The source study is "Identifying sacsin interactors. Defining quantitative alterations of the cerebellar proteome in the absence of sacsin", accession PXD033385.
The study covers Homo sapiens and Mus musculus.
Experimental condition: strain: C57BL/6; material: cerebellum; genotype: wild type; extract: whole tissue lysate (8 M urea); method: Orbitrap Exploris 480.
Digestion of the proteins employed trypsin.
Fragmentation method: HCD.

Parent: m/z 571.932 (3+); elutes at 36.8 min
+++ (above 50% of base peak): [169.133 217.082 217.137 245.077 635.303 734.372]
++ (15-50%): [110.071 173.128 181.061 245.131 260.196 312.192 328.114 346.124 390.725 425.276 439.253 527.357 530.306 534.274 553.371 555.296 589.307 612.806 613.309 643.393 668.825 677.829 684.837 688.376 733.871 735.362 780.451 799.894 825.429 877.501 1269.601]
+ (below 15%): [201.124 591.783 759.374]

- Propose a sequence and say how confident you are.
  1) DETVSDCSPHIANIGR, near certain

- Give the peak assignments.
  110.071 (Imm-H), 173.128 (TV-CO internal), 201.124 (TV internal), 217.082 (a2), 245.077 (b2), 328.114 (b3-H2O), 346.124 (b3), 390.725 (y7^2+), 439.253 (y8^2+), 530.306 (y5), 534.274 (y10^2+), 591.783 (y11^2+), 635.303 (y12^2+), 643.393 (y6), 684.837 (y13^2+), 735.362 (y14^2+), 780.451 (y7), 877.501 (y8), 1269.601 (y12)

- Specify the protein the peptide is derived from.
  F-actin-capping protein subunit beta (CAPZB, P47756, Homo sapiens), residues 200 to 215; number of other genes with the same peptide: 1.

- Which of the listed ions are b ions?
  b2 and b3.